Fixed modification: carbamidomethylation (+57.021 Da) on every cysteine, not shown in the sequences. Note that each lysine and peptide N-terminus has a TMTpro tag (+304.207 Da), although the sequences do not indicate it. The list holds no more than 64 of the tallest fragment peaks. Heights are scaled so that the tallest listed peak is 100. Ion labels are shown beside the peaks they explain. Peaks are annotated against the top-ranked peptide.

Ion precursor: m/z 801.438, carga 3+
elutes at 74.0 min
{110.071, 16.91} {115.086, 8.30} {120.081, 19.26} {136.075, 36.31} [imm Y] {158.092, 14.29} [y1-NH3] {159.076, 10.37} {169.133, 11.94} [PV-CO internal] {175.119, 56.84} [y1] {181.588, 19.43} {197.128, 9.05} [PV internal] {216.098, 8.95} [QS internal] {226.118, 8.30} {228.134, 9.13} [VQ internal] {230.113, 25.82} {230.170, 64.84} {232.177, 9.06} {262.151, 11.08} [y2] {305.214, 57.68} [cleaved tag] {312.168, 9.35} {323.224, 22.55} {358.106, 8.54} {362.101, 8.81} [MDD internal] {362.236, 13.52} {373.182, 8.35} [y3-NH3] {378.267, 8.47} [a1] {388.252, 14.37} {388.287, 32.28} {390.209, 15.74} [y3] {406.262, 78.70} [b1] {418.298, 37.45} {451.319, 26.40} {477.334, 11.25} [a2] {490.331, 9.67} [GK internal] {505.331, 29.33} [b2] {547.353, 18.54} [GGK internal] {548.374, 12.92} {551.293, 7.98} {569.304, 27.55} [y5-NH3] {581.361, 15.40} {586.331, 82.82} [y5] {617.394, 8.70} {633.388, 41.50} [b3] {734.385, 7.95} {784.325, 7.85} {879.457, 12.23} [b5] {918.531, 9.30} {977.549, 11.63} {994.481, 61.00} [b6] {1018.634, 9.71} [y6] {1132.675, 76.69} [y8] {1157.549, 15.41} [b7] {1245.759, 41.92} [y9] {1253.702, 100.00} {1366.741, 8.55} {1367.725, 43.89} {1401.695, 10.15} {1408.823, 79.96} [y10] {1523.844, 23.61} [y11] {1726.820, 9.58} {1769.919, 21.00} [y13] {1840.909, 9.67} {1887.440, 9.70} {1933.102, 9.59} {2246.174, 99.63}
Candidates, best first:
- TVQMDDYLGGKPVQSR (prob. 0.99)
Chemical formula: C92[13C]14H174N24[15N]4O32S | Intensity explained: 55% | Source protein: Scinderin (Scin, Q60604) | Taxon: Mus musculus | Cleavage: one end was not made by the enzyme

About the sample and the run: Source species: Mus musculus. Digestion was done with trypsin. Instrument = Orbitrap Fusion Lumos.